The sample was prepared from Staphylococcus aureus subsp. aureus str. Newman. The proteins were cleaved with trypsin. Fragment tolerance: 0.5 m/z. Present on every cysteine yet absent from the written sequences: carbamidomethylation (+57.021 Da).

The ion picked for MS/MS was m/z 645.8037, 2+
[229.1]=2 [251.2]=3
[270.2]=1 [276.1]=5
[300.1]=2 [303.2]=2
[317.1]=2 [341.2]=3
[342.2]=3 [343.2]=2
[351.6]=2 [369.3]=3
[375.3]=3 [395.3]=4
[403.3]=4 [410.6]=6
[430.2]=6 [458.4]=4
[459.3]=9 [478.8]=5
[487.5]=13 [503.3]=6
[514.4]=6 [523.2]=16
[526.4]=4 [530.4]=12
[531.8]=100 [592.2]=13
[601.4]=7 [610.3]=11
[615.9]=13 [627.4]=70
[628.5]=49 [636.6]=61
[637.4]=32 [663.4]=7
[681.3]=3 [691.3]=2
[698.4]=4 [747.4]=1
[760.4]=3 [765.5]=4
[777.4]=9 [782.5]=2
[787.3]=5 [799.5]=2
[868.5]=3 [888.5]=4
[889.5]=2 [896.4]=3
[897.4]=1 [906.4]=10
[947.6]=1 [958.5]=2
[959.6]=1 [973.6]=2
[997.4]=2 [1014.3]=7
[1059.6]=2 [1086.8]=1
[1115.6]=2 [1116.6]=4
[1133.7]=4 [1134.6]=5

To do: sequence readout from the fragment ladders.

Precursor record: m/z 645.8037 | charge 2+ | neutral mass 1289.593 Da.

The y series goes from the C-terminus, and its starting value is water plus a proton (19.018):
y ion 395.3: +376.3 = residues left unassigned
y ion 526.4: +131.1 = M
y ion 663.4: +137.0 = H
y ion 777.4: +114.0 = N
y ion 906.4: +129.0 = E
What remains between the final y ion and the whole peptide (MH+)? 384.2 = residues left unassigned

b-ion series, N-terminus onward, starting at 1.007 (a proton):
b ion 514.4: +513.4 = residues left unassigned
b ion 765.5: +251.1 = a gap that may be H + N (this step gives no order)
b ion 896.4: +130.9 = M
b ion 1059.6: +163.2 = Y
b ion 1116.6: +57.0 = G
Step from the final b ion to the whole peptide (MH+ - H2O): 156.0 = R

The steps fix [gap 384.2]ENHMYGR, where a mass stands for residues that they leave open.

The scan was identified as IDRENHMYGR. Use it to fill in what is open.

The gap of 384.2 is IDR, calculated 384.212.
Whole peptide: calculated 1289.594 Da, measured 1289.593.

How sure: 99%
Peak annotations: y8++ at 531.8, parent-H2O++ at 636.6, b8++ at 530.4, b5-H2O at 610.3, y7 at 906.4, y6 at 777.4, y5 at 663.4, b4 at 514.4, y4 at 526.4, b6 at 765.5, b9 at 1116.6, y3 at 395.3, y7-H2O at 888.5, b7 at 896.4, y6-NH3 at 760.4, b8 at 1059.6, y7-H2O M+1 at 889.5, b6-H2O at 747.4, b7 M+1 at 897.4